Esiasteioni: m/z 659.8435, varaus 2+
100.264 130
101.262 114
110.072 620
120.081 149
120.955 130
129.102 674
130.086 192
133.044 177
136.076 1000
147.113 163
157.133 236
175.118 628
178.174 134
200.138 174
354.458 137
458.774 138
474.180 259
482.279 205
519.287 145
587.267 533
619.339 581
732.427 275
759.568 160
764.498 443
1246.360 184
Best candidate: DSAEAIIHGLHR 0.99
PTMs: none
Formula: C56H91N19O18
Monoisotopic mass: 1317.6789 Da
Precursor error: -4.9 ppm
Intensity explained: 43%
Protein: Telomeric repeat-binding factor 1 (Terf1, P70371)
Residues: 90-101
Measured neutral mass: 1317.672 Da
Residues the ladder does not order: D1-E4, G9-H11
Marked peaks: 110.072 [H immonium], 175.118 [y1], 458.774 [y8 2+], 474.180 [b5], 482.279 [y4], 587.267 [b6], 619.339 [y5], 732.427 [y6]

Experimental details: The biological source of the sample is Mus musculus. Recorded for this sample: strain: E14 embryonic stem cells; material: nuclear extract; genotype: endogenous N-terminal FLAG-HA-tagged Kat6b; treatment: FLAG affinity purification, bait KAT6B; extract: anti-FLAG pull-down eluate, in-gel trypsin digest. The digesting enzyme was trypsin. Mass spectrometer Orbitrap Fusion Lumos, fragmentation HCD.